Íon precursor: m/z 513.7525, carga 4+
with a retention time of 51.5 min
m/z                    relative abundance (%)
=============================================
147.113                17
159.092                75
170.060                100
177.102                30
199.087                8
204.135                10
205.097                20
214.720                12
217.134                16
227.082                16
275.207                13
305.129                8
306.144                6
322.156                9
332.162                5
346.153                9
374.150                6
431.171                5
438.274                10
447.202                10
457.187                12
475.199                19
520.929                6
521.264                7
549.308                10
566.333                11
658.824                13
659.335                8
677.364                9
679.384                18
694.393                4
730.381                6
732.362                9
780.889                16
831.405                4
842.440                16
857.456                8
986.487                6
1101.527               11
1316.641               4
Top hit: WGFTPFSKDEYQQYKK, 99%
Modified residues: none
Theoretical neutral mass: 2050.9789 Da
Share of listed intensity explained: 42%
Bonds covered: 12 of 15
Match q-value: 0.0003
Protein: 60S ribosomal protein L10, putative (PF3D7_1414300, Q8ILV2)
Position in protein: 171-186
Organism: Plasmodium falciparum
Measured neutral mass: 2050.981 Da
Peak annotations: y1 = 147.113 | imm. W = 159.092 | y2 = 275.207 | internal GFT = 306.144 | internal PFS = 332.162 | y3 = 438.274 | y12+++ = 520.929 | y12+++ isotope = 521.264 | y4-NH3 = 549.308 | y4 = 566.333 | y10++ = 658.824 | y5-NH3 = 677.364 | y5 = 694.393 | y11++ = 732.362 | y12++ = 780.889 | y13++ = 831.405 | y6 = 857.456 | y7 = 986.487 | y8 = 1101.527 | y10 = 1316.641

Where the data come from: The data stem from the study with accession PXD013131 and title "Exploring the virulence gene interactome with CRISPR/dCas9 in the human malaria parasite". The biological material was derived from Plasmodium falciparum 3D7. Sample conditions: strain: 3D7. The proteins underwent trypsin digestion. The mass spectrometer used was Q Exactive HF-X, with HCD as the fragmentation method.